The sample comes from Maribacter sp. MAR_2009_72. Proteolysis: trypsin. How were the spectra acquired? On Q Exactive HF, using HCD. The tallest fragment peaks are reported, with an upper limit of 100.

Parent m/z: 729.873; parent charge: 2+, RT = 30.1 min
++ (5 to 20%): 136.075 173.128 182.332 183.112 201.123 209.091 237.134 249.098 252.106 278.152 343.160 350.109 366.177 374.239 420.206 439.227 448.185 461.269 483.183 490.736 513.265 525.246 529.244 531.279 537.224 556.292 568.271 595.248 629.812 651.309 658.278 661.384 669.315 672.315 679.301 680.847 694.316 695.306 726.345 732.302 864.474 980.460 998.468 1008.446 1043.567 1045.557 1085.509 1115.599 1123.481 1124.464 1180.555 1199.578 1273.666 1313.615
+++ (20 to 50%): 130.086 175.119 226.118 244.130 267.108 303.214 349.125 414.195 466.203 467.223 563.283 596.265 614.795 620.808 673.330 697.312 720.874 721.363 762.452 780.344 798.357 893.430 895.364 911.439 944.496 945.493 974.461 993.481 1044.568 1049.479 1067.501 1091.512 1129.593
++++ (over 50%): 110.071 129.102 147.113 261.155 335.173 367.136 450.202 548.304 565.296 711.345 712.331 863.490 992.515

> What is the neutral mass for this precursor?
Mass (neutral) 1457.731 Da, computed as (m/z − 1.00728) × 2.

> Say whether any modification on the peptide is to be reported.
No, nothing to report.

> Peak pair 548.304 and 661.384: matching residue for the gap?
A gap of 113.080 fits leucine or isoleucine (L/I), residue mass 113.084.

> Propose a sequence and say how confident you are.
1) ISEHETTISSLNK | 99%

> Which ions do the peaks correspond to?
147.113 (y1); 261.155 (y2); 374.239 (y3); 461.269 (y4); 548.304 (y5); 661.384 (y6); 863.490 (y8); 992.515 (y9); 1129.593 (y10); 565.296 (y10++); 629.812 (y11++); 673.330 (y12++); 201.123 (b2); 467.223 (b4); 596.265 (b5); 697.312 (b6); 798.357 (b7); 911.439 (b8); 998.468 (b9); 1085.509 (b10); 129.102 (y1-H2O); 130.086 (y1-NH3); 244.130 (y2-NH3); 531.279 (y5-NH3); 556.292 (y10-H2O++); 620.808 (y11-H2O++); 183.112 (b2-H2O); 679.301 (b6-H2O); 780.344 (b7-H2O); 893.430 (b8-H2O); 980.460 (b9-H2O); 490.736 (b9-H2O++); 1067.501 (b10-H2O); 173.128 (a2); 439.227 (a4); 568.271 (a5); 669.315 (a6); 720.874 (p-H2O++); 721.363 (p-NH3++); 249.098 (int. EH-H2O); 267.108 (int. EH); 483.183 (int. SEHE); 110.071 (H immonium)